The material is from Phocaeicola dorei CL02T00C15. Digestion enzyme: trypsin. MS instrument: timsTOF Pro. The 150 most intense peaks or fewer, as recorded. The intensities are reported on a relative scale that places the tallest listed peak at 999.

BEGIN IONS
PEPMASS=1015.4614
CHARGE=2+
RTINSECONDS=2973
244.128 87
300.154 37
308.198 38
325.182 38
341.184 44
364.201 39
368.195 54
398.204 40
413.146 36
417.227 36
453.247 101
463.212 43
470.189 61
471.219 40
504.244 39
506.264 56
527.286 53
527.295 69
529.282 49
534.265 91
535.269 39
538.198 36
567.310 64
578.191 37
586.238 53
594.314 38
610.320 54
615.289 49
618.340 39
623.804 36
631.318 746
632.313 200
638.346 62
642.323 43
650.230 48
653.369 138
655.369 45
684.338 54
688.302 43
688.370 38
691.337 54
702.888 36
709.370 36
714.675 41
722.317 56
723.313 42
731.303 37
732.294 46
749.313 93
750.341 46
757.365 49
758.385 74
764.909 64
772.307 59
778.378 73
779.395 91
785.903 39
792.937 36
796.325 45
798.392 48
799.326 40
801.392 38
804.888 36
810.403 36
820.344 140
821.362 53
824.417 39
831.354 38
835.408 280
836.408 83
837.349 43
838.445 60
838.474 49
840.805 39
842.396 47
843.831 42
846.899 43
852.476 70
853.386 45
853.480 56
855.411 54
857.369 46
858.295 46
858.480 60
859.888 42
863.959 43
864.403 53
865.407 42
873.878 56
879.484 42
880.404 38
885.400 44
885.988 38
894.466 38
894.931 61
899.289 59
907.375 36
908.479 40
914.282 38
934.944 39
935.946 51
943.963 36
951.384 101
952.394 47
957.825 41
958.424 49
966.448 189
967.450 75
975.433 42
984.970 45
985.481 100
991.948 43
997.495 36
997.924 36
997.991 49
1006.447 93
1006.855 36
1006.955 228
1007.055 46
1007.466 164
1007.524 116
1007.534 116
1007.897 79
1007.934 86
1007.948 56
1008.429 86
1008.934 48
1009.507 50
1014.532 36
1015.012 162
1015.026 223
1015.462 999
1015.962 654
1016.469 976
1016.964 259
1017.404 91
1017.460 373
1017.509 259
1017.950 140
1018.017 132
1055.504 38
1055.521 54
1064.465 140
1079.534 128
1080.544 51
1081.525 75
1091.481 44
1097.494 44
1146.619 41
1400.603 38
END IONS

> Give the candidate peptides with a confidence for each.
GINEGDYAMIMGFPGSTNR (prob. 0.99)

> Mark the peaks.
y5 534.265
y6 631.318
y7 778.378
y8 835.408
y9 966.448
y10 1079.534
b5 471.219
b6 586.238
b7 749.313
b8 820.344
b9 951.384
b10 1064.465
y12-H2O++ 632.313
b7-H2O 731.303
b7-NH3 732.294
precursor-H2O++ 1006.447
precursor-NH3++ 1006.955
precursor++ 1015.462
y5 13C 535.269
y8 13C 836.408
b9 13C 952.394
y9 13C 967.450
precursor-NH3++ 13C 1007.466
precursor++ 13C 1015.962
precursor++ 13C2 1016.469
precursor++ 13C3 1016.964
y10 13C 1080.544

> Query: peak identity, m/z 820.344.
That's b8 at m/z 820.344, in other words the first 8 residues (GINEGDYA), charge 1+.